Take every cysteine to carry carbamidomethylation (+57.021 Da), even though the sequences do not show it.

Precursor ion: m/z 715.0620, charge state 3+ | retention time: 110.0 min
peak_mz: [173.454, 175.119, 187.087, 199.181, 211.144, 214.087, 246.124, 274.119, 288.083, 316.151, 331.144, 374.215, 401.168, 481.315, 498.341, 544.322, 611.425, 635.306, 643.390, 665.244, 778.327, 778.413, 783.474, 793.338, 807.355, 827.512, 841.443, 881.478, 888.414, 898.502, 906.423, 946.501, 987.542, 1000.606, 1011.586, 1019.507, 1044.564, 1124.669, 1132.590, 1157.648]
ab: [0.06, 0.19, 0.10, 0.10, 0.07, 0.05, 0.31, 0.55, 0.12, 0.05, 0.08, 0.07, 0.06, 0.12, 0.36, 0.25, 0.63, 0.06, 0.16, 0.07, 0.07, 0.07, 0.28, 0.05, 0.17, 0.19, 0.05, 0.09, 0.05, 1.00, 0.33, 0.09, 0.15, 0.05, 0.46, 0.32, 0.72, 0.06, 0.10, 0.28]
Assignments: 175.119 (y1), 211.144 (internal IP), 288.083 (internal DGD), 401.168 (internal IN[+0.9840]GD), 481.315 (y4-17), 498.341 (y4), 611.425 (y5), 635.306 (b5), 783.474 (y7), 807.355 (b7), 881.478 (y8-17), 888.414 (b8-18), 898.502 (y8), 906.423 (b8), 1011.586 (y9), 1019.507 (b9), 1124.669 (y10), 1132.590 (b10)
Assignment: IKDYDGDVLIIN[+0.9840]GDIPLIR 0.99
Modifications: deamidation on N12
Matched intensity: 56%
Bonds covered: 10 of 18
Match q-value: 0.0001
Source protein: Bifunctional protein GlmU (glmU, Q8RHM3)
Species: Fusobacterium nucleatum

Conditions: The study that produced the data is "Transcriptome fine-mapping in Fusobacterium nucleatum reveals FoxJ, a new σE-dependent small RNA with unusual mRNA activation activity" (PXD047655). The sample was obtained from Fusobacterium nucleatum subsp. nucleatum ATCC 23726. Experimental condition: strain: ATCC 23726; material: cells; genome: NZ_CP028109.1. The digestion used trypsin. Mass spectrometer Orbitrap Fusion, fragmentation HCD.